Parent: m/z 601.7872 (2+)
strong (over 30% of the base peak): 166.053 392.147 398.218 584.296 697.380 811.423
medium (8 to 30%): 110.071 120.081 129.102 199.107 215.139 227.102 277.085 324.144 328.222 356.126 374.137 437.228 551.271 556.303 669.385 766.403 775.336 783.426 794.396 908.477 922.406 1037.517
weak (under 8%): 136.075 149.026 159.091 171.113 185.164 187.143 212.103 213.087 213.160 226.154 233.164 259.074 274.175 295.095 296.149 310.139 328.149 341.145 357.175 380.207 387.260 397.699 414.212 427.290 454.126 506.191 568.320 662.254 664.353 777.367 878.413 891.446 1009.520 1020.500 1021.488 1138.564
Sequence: FLHWINPEM[+15.9949] (0.99)
Modified residues: oxidation on M9
Calculated mass: 1201.5590 Da
Precursor error: +0.7 ppm
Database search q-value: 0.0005
Measured neutral mass: 1201.560 Da
Ions assigned:
| m/z | ion |
|---|---|
| 166.053 | y1 |
| 295.095 | y2 |
| 392.147 | y3 |
| 506.191 | y4 |
| 398.218 | b3 |
| 584.296 | b4 |
| 697.380 | b5 |
| 811.423 | b6 |
| 908.477 | b7 |
| 1037.517 | b8 |
| 277.085 | y2-H2O |
| 328.149 | y3-CH4SO |
| 374.137 | y3-H2O |
| 878.413 | y7-CH4SO |
| 380.207 | b3-H2O |
| 794.396 | b6-NH3 |
| 397.699 | b6-NH3++ |
| 891.446 | b7-NH3 |
| 1020.500 | b8-NH3 |
| 233.164 | a2 |
| 556.303 | a4 |
| 669.385 | a5 |
| 783.426 | a6 |
| 1009.520 | a8 |
| 199.107 | internal PE-CO |
| 212.103 | internal NP |
| 227.102 | internal PE |
| 296.149 | internal HW-CO |
| 324.144 | internal HW |
| 341.145 | internal NPE |
| 414.212 | internal WIN |
| 437.228 | internal LHW |
| 551.271 | internal HWIN |
| 110.071 | H immonium |
| 120.081 | F immonium |
| 159.091 | W immonium |

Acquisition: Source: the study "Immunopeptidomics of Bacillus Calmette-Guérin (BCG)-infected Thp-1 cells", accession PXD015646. Sample conditions: organism: Homo sapiens infected with Mycobacterium bovis BCG; strain: THP-1; material: macrophage-like cells (PMA-differentiated); treatment: infection with BCG-GFP; extract: HLA class I-bound peptides (W6/32 immunoprecipitation); fraction: pooled even HPLC fractions. The peptides went into the measurement without being digested by a protease. Note that the instrument was Orbitrap Fusion Lumos.